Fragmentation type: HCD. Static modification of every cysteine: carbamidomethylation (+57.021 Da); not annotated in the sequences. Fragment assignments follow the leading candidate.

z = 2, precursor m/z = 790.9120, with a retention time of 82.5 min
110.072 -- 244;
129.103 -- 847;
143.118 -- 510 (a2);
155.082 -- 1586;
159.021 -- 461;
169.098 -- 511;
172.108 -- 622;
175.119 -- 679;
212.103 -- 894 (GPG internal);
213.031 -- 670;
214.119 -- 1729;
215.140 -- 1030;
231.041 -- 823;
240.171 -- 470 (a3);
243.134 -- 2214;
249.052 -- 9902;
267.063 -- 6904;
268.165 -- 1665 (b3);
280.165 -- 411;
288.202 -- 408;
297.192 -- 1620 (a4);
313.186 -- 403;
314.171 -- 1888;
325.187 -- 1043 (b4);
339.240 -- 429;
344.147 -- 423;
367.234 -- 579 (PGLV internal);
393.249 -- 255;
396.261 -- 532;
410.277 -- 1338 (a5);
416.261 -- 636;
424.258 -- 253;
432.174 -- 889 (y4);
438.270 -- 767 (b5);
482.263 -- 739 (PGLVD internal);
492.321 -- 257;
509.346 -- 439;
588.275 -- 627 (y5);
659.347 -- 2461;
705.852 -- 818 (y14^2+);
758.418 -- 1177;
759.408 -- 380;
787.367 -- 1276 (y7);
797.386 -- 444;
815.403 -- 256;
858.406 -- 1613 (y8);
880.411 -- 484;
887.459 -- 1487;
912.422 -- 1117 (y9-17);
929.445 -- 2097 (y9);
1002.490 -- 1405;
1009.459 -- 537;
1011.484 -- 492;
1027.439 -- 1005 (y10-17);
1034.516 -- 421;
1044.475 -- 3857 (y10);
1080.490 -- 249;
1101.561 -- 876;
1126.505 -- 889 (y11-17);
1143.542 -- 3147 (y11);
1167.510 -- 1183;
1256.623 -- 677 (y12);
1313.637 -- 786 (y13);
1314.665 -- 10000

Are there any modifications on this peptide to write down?
The answer is no.

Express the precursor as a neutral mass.
Mass (neutral) 1579.809 Da, computed as (m/z − 1.00728) × 2.

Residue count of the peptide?
16 residues long.

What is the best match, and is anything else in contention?
LGPGLVDAAQARPSDN
Conf.: fairly confident, 90%

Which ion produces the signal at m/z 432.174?
m/z 432.174 is assigned as y4, that is, the last 4 residues (PSDN), charge 1+.